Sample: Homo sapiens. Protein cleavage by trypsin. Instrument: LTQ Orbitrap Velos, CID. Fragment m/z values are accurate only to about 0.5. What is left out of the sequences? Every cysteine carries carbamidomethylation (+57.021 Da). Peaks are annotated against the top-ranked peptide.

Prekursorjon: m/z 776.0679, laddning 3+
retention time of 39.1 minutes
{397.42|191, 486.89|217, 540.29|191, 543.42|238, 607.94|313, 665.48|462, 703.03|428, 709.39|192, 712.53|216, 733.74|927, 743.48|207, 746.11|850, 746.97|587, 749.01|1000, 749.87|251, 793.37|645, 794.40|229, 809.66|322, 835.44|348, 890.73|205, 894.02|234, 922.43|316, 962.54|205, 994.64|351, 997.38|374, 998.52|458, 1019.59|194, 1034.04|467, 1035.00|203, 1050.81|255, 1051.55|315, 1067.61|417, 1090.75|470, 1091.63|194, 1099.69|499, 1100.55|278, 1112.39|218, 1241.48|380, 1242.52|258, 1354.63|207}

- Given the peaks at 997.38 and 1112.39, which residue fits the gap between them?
  gap=115.01; residue=aspartate (D); residue mass=115.03

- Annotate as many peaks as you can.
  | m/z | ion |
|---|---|
| 486.89 | b8^2 |
| 540.29 | b13^3 |
| 543.42 | b9^2 |
| 607.94 | b10^2 |
| 665.48 | b11^2 |
| 709.39 | y6 |
| 733.74 | y18^3 |
| 809.66 | b13^2 |
| 835.44 | b7 |
| 890.73 | b14^2 |
| 994.64 | y16^2 |
| 997.38 | y8 |
| 998.52 | b16^2 |
| 1034.04 | b17^2 |
| 1050.81 | y17^2 |
| 1090.75 | b18^2 |
| 1099.69 | y18^2 |
| 1112.39 | y9 |
| 1241.48 | y10 |
| 1242.52 | y10+i |
| 1354.63 | y11 |

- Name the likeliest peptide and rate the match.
  KPLM[Oxidation]VIHHLEDCQYSQALK - 0.90